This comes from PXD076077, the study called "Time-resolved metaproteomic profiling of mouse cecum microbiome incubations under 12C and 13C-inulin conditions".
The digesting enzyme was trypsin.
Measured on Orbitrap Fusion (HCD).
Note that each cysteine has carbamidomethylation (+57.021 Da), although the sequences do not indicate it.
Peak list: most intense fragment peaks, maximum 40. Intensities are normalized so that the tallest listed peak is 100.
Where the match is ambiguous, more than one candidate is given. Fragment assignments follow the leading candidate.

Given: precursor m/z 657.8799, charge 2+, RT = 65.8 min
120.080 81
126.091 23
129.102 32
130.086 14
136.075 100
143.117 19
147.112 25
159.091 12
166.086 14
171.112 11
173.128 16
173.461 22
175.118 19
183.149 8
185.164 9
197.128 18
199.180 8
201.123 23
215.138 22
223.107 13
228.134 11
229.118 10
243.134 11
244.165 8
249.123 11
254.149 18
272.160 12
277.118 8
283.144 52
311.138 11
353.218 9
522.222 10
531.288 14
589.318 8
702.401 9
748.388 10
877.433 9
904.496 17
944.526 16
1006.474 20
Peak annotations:
| m/z | ion |
|---|---|
| 129.102 | y1-H2O |
| 130.086 | y1-NH3 |
| 143.117 | a2 |
| 147.112 | y1 |
| 171.112 | b2 |
| 244.165 | a3 |
| 254.149 | b3-H2O |
| 272.160 | b3 |
| 353.218 | b4-H2O |
| 589.318 | y5 |
| 702.401 | y6 |
| 944.526 | y8 |
ID: GLTVLELN(+0.98)DLVK
Est. probability: 0.90
Alternative assignments: n/a
PTMs: deamidation on N8
Intensity explained: 24%
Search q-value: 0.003
Precursor neutral mass: 1313.745 Da
Stretches of unproven order: G1-L2, L5-E6, N8-V11